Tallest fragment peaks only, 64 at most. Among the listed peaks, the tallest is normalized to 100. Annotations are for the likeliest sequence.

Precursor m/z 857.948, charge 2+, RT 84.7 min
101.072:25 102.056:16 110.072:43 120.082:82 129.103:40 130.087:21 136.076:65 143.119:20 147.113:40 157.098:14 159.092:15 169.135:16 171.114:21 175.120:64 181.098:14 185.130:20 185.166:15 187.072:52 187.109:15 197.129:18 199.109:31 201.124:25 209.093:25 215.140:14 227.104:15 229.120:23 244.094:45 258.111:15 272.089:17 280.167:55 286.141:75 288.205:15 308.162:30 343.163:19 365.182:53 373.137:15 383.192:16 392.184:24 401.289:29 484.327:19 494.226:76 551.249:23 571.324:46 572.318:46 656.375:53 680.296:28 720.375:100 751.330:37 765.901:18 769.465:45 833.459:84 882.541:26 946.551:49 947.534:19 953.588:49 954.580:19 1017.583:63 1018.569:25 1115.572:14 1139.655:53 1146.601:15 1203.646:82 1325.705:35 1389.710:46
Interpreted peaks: 102.056 is a1; 129.103 is internal VG-CO; 143.119 is internal LG-CO; 157.098 is internal VG; 169.135 is internal PV-CO; 171.114 is internal LG; 175.120 is y1; 185.130 is internal AL; 187.072 is internal GE; 197.129 is internal PV; 199.109 is a2; 201.124 is internal DL-CO; 209.093 is b2-H2O; 227.104 is b2; 229.120 is internal DL; 244.094 is internal GEG; 258.111 is internal GEA; 286.141 is internal VGE; 288.205 is y2; 308.162 is b3-H2O; 343.163 is internal VGEG; 365.182 is b4-H2O; 373.137 is internal GEGE; 383.192 is b4; 401.289 is y3; 494.226 is b5-H2O; 551.249 is b6-H2O; 656.375 is y6-CH4SO; 680.296 is b7-H2O; 720.375 is y6; 751.330 is b8-H2O; 769.465 is y7-CH4SO; 833.459 is y7; 882.541 is y8-CH4SO; 946.551 is y8; 953.588 is y9-CH4SO; 1017.583 is y9; 1139.655 is y11-CH4SO; 1203.646 is y11; 1325.705 is y13-CH4SO; 1389.710 is y13
Top candidate: EPVGEGEALLGM[Oxidation]DLLR (0.90)
Monoisotopic mass: 1713.8607 Da
Share of listed intensity explained: 70%
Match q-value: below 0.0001
From protein: Secernin-2 (SCRN2, Q96FV2)
Taxon: Homo sapiens
Neutral mass: 1713.881 Da
Residues the ladder does not order: E1-P2, G6-E7, G11-D13

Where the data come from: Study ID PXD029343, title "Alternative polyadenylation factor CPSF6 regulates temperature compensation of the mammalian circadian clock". Sample origin: Homo sapiens. The peptides result from digestion with trypsin. The spectra come from Q Exactive HF, and fragmentation was by HCD.